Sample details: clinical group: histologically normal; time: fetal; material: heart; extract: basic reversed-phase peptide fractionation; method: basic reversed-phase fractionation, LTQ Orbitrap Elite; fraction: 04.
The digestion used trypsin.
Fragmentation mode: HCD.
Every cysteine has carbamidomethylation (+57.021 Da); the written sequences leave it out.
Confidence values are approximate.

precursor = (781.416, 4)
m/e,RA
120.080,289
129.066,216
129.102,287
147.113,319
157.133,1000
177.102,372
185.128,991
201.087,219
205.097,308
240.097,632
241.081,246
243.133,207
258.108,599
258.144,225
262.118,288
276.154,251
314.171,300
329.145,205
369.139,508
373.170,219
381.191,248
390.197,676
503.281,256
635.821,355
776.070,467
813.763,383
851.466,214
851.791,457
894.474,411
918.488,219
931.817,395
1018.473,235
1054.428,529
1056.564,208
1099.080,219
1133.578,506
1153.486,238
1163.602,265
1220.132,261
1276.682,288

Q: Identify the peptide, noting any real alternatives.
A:
1. LAEQELIETSERVQLLHSQNTSLINQ(+0.98)K (prob. 95%)

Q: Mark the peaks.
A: a2 at 157.13 | b2 at 185.13 | y3 at 390.20 | internal-EQ-H2O at 240.10 | internal-EQ at 258.11 | y10 at 1133.58 | y20 3+ at 776.07 | y23 3+ at 894.47 | y21 3+ at 813.76 | y11 2+ at 635.82 | y1 at 147.11 | b3 at 314.17 | y22 2+ at 1276.68 | y1-H2O at 129.10 | y20 2+ at 1163.60 | y21 2+ at 1220.13 | y4 at 503.28 | y2 at 276.15 | y2-H2O at 258.14 | y3-NH3 at 373.17 | y8 at 918.49 | internal-AE at 201.09 | y19 2+ at 1099.08 | y22 3+ at 851.47 | internal-EL at 243.13 | internal-AEQ at 329.15

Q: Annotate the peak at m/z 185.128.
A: The peak at m/z 185.128 is the ion b2, which here means the first 2 residues (LA), charge 1+.

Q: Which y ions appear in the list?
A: y1, y2, y3, y4, y8, y10, y11, y19, y20, y21, y22 and y23.

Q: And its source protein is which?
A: Myosin-6 (MYH6, P13533), residues 1703 to 1729 (shared; other genes: 1).

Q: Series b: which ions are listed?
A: b2 and b3.